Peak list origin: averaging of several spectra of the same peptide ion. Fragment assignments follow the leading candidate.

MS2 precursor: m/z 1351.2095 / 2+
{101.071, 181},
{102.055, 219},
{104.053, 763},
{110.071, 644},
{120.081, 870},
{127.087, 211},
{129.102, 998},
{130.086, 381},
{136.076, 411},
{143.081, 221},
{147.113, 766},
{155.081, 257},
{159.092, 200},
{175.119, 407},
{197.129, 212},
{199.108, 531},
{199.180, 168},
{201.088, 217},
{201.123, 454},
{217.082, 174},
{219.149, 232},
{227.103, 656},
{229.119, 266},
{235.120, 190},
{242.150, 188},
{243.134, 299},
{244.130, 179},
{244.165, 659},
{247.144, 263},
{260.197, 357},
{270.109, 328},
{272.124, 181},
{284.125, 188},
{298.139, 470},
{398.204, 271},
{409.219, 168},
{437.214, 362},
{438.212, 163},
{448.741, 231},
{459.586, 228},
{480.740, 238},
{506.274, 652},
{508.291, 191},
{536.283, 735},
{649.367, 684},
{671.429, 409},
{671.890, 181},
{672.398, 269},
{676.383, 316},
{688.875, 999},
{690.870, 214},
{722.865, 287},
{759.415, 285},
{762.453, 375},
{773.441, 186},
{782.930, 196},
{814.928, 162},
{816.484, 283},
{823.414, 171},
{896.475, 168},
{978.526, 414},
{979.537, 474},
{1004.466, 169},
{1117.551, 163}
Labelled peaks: 147.113 (y1), 260.197 (y2), 816.484 (y8), 979.537 (y9), 688.875 (y13^2), 229.119 (b2), 437.214 (b4), 536.283 (b5), 649.367 (b6), 762.453 (b7), 978.526 (b9), 129.102 (y1-H2O), 130.086 (y1-NH3), 201.123 (a2), 409.219 (a4), 508.291 (a5), 270.109 (int(PGD)), 398.204 (int(PGDK)), 104.053 (imm. M), 110.071 (imm. H), 136.076 (imm. Y), 438.212 (b4+i)
Rank 1: LDAHVLITDLSM[+15.9949]PGDKYGDGITLIK
Posterior probability: 0.90
Next best: none close
Mods: oxidation on M12
Calculated monoisotopic mass: 2700.4044 Da
Backbone bonds with an ion: 11 of 24
Organism: Escherichia coli
Residues the ladder does not order: L1-D2, A3-H4, T8-D9, L10-M12, P13-K16, G18-L23

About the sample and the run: The biological material was derived from Escherichia coli. Acquired with HCD fragmentation.